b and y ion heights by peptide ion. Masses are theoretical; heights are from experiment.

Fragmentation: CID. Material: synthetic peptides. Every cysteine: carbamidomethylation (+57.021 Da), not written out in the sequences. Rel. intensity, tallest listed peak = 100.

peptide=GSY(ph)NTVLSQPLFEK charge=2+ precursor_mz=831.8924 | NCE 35
> 276.155 2% (y2)
> 388.090 2% (b3)
> 423.224 6% (y3)
> 502.133 5% (b4)
> 536.308 1% (y4)
> 603.181 6% (b5)
> 633.361 57% (y5)
> 702.249 23% (b6)
> 759.866 2% (y12 2+)
> 761.419 18% (y6)
> 803.382 3% (y13 2+)
> 815.333 17% (b7)
> 848.451 61% (y7)
> 902.366 7% (b8)
> 961.535 100% (y8)
> 1030.424 16% (b9)
> 1060.604 17% (y9)
> 1161.651 6% (y10)
> 1240.561 5% (b11)
> 1275.694 3% (y11)
> 1387.629 6% (b12)
> 1516.672 3% (b13)

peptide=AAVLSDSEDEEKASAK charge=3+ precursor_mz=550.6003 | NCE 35
> 242.150 11% (b3)
> 355.234 6% (b4)
> 442.266 3% (b5)
> 503.738 51% (y9 2+)
> 604.768 17% (y11 2+)
> 648.284 50% (y12 2+)
> 704.826 61% (y13 2+)
> 752.344 2% (b15 2+)
> 754.360 100% (y14 2+)
> 762.399 2% (y7)
> 789.878 4% (y15 2+)

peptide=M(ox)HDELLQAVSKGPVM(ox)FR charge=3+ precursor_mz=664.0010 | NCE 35
> 285.102 12% (b2)
> 361.686 7% (y6 2+)
> 400.129 5% (b3)
> 425.734 5% (y7 2+)
> 442.203 7% (b7 2+)
> 469.223 17% (y3)
> 477.721 15% (b8 2+)
> 518.784 7% (y9 2+)
> 527.255 5% (b9 2+)
> 529.171 7% (b4)
> 554.303 17% (y10 2+)
> 568.291 2% (y4)
> 570.771 15% (b10 2+)
> 618.332 17% (y11 2+)
> 634.819 15% (b11 2+)
> 642.255 37% (b5)
> 674.874 5% (y12 2+)
> 711.856 5% (b13 2+)
> 722.365 66% (y6)
> 731.416 17% (y13 2+)
> 755.339 10% (b6)
> 761.390 5% (b14 2+)
> 795.937 32% (y14 2+)
> 834.908 5% (b15 2+)
> 850.460 39% (y7)
> 853.451 100% (y15 2+)
> 883.398 15% (b7)
> 908.442 5% (b16 2+)
> 921.980 20% (y16 2+)
> 937.492 24% (y8)
> 954.435 15% (b8)
> 1036.561 5% (y9)
> 1053.503 24% (b9)
> 1107.598 2% (y10)
> 1140.535 7% (b10)